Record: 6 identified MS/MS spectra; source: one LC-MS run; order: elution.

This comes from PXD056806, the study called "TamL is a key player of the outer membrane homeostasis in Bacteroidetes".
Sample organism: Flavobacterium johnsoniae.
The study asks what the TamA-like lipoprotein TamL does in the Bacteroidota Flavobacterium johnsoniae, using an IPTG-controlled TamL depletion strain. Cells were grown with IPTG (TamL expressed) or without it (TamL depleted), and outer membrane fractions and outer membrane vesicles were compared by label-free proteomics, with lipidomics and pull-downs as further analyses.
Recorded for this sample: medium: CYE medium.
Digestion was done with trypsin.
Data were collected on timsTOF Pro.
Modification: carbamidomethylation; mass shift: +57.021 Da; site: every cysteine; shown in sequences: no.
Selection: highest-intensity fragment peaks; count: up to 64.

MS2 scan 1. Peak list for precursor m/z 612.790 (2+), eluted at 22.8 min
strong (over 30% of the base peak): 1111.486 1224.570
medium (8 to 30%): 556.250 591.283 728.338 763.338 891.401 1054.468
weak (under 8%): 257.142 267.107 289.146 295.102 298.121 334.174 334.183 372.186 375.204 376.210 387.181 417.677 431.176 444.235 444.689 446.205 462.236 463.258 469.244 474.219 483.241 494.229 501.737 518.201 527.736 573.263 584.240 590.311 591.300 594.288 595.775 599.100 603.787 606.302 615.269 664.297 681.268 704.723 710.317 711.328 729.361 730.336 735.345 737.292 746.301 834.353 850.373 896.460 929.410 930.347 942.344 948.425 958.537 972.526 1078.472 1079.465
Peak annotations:
375.204 y_3
462.236 y_4
591.283 y_5
728.338 y_6
891.401 y_7
446.205 y_7²⁺
1054.468 y_8
527.736 y_8²⁺
1111.486 y_9
556.250 y_9²⁺
334.174 b_3
763.338 b_6
850.373 b_7
474.219 b_8²⁺
1078.472 b_9
444.235 y_4-H2O
573.263 y_5-H2O
710.317 y_6-H2O
929.410 b_8-H2O
735.345 a_6
603.787 p-H2O²⁺
1224.570 p
267.107 internal HE
Plausible peptides: {"LGYYHESPMK": 0.99}
Mods: none
Explained intensity: 74%

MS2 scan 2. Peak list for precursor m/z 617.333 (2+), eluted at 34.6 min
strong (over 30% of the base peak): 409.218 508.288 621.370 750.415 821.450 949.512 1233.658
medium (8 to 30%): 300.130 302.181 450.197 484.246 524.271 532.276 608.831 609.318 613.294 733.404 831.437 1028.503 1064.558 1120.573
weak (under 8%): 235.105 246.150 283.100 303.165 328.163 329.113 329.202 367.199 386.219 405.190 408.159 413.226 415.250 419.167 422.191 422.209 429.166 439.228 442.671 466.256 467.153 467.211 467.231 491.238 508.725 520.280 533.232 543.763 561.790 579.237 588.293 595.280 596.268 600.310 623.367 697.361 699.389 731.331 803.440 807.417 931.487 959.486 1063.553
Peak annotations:
409.218 y_3
508.288 y_4
621.370 y_5
750.415 y_6
821.450 y_7
949.512 y_8
1063.553 y_9
532.276 y_9²⁺
1120.573 y_10
484.246 b_5
613.294 b_6
367.199 y_6-NH3²⁺
803.440 y_7-H2O
931.487 y_8-H2O
466.256 y_8-H2O²⁺
467.231 b_5-NH3
595.280 b_6-H2O
596.268 b_6-NH3
1233.658 p
300.130 internal GNQ
1064.558 y_9 isotope
Plausible peptides: {"IGNQAEIVYAR": 0.99}
Mods: none
Explained intensity: 65%

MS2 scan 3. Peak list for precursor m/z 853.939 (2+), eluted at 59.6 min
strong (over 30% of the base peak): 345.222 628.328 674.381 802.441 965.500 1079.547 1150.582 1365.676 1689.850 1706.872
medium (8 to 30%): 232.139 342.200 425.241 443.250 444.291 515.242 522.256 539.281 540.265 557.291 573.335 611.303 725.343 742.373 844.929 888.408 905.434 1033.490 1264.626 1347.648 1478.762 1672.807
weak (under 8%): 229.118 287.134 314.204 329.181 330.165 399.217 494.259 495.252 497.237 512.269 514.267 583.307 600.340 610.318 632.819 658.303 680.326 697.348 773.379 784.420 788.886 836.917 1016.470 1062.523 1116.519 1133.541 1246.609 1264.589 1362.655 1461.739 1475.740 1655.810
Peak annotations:
232.139 y_2
345.222 y_3
444.291 y_4
573.335 y_5
674.381 y_6
802.441 y_7
965.500 y_8
1079.547 y_9
1150.582 y_10
1264.626 y_11
632.819 y_11²⁺
1365.676 y_12
1478.762 y_13
229.118 b_2
342.200 b_3
443.250 b_4
557.291 b_5
628.328 b_6
742.373 b_7
905.434 b_8
1033.490 b_9
1362.655 b_12
1475.740 b_13
784.420 y_7-H2O
1062.523 y_9-NH3
1246.609 y_11-H2O
1347.648 y_12-H2O
1461.739 y_13-NH3
788.886 y_14-NH3²⁺
425.241 b_4-H2O
539.281 b_5-H2O
540.265 b_5-NH3
610.318 b_6-H2O
611.303 b_6-NH3
725.343 b_7-NH3
888.408 b_8-NH3
1016.470 b_9-NH3
1116.519 b_10-H2O
314.204 a_3
844.929 p-H2O²⁺
1706.872 p
287.134 internal TNA
329.181 internal ITN
330.165 internal DIT
Plausible peptides: {"LDITNANYQTEVLGR": 0.99}
Mods: none
Explained intensity: 85%

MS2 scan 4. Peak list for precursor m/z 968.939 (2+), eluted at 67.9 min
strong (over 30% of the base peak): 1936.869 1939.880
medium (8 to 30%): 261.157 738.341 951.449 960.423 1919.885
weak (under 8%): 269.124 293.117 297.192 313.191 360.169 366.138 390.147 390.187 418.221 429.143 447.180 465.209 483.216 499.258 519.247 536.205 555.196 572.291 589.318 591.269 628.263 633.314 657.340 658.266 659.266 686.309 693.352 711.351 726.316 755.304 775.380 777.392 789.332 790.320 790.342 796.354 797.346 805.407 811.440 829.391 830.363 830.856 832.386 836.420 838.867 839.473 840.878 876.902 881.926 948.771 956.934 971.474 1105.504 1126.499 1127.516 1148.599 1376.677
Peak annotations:
591.269 y_5
738.341 y_6
1105.504 y_9
789.332 y_14²⁺
838.867 y_15²⁺
261.157 b_2
832.386 b_8
830.363 y_15-NH3²⁺
686.309 b_7-NH3
960.423 p-NH3²⁺
1936.869 p
Plausible peptides: {"IFVGGNDEFGYFNSDQK": 0.90}
Mods: none
Explained intensity: 39%

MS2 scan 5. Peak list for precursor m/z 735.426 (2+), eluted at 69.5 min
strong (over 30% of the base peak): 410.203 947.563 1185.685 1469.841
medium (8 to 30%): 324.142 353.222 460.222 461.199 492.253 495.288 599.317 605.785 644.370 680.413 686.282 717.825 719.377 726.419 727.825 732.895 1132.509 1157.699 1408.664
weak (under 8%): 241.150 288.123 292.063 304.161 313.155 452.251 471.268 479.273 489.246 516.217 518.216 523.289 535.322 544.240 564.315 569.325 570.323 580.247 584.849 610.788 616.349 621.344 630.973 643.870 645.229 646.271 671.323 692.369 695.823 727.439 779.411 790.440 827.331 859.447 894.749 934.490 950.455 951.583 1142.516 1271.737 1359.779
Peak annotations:
680.413 y_6
947.563 y_9
1157.699 y_11
1271.737 y_12
313.155 b_3
410.203 b_4
523.289 b_5
790.440 b_8
495.288 a_5
726.419 p-H2O²⁺
1469.841 p
Plausible peptides: {"PTNPIPAVPIPTPR": 0.90}
Mods: none
Explained intensity: 41%

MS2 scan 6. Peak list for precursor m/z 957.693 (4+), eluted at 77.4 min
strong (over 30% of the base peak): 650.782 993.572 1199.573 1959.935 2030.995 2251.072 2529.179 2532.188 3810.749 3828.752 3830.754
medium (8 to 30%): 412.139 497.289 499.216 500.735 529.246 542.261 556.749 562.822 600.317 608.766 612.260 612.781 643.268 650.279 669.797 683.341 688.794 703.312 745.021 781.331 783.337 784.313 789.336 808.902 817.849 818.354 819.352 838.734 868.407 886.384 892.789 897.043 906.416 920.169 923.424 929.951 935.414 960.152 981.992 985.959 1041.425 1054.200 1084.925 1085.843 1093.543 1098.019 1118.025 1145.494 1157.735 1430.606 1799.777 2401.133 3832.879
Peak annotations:
993.572 y_9
497.289 y_9²⁺
929.951 y_16²⁺
1959.935 y_17
2030.995 y_18
2251.072 y_20
1199.573 y_21²⁺
2529.179 y_22
906.416 y_24³⁺
683.341 b_6
868.407 b_9
650.279 b_13²⁺
1430.606 b_14
789.336 b_15²⁺
817.849 b_16²⁺
612.260 internal PEEQGA
818.354 b_16²⁺ isotope
Plausible peptides: {"AKPEEQGAGDQGMMFGYATNETENFMPLALDLSHK": 0.90}
Mods: none
Explained intensity: 37%